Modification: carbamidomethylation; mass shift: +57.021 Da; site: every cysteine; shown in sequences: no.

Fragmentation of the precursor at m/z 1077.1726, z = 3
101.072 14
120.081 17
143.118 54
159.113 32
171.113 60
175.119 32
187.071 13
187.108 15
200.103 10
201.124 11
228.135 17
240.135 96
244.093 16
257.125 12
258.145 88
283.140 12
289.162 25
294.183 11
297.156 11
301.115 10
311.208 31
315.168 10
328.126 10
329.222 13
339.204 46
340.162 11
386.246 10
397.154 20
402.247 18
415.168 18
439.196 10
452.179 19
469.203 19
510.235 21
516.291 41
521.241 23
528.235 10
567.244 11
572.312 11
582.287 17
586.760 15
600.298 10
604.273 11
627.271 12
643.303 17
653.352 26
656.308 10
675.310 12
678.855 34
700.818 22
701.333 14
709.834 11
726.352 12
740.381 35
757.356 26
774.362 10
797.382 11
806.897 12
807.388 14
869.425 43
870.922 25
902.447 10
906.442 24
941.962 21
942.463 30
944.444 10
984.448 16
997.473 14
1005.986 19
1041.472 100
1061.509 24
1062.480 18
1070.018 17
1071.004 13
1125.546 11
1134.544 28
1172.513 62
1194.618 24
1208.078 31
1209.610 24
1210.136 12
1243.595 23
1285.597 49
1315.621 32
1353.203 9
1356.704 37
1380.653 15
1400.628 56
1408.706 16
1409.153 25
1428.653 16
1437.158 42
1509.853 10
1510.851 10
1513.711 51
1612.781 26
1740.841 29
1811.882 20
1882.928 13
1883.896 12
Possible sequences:
1. GLSVGGEGSAFEQQAAGAVLDLMGDESHNLNR [0.99]
Theoretical neutral mass: 3228.5106 Da | Precursor mass error: -4.5 ppm | Bonds covered: 26 of 31 | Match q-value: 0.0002 | Organism: Gallus gallus
Annotation: y9 (1041.47) | b3-H2O (240.14) | b3 (258.15) | y10 (1172.51) | b2 (171.11) | y12 (1400.63) | a2 (143.12) | y13 (1513.71) | y11 (1285.60) | b4-H2O (339.20) | y7 (869.43) | y28²⁺ (1437.16) | y4 (516.29) | y6 (740.38) | y25²⁺ (1315.62) | SV-CO internal (159.11) | y1 (175.12) | y22²⁺ (1208.08) | y18²⁺ M+1 (942.46) | y16 (1740.84) | y21²⁺ (1134.54) | y13²⁺ (757.36) | y14 (1612.78) | y5 (653.35) | y2 (289.16) | y16²⁺ (870.92) | y20-NH3²⁺ (1061.51) | y17²⁺ (906.44) | y23²⁺ (1243.60) | y9²⁺ (521.24) | y12²⁺ (700.82) | y18²⁺ (941.96) | y17 (1811.88) | y19²⁺ (1005.99) | y3 (402.25) | y20²⁺ (1070.02) | b7-H2O (582.29) | y11²⁺ (643.30) | NL internal (228.14) | imm(F) (120.08) | y28-NH3²⁺ (1428.65) | GGE internal (244.09) | y8 (984.45) | SV internal (187.11) | y10²⁺ (586.76) | imm(Q) (101.07) | y19-NH3²⁺ (997.47) | y18 (1882.93) | GE internal (187.07) | b9-H2O (726.35) | QQ internal (257.13) | y14²⁺ (806.90) | LS internal (201.12) | b10-H2O (797.38) | y21-H2O²⁺ (1125.55) | GGEG internal (301.12) | QA internal (200.10) | b11-H2O (944.44) | b7 (600.30)

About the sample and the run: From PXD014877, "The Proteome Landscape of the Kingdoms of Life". Recorded for this sample: organism: Gallus gallus; fraction: high-pH fraction 7. The peptides result from digestion with trypsin. The measurements used Q Exactive as the mass spectrometer and HCD for fragmentation.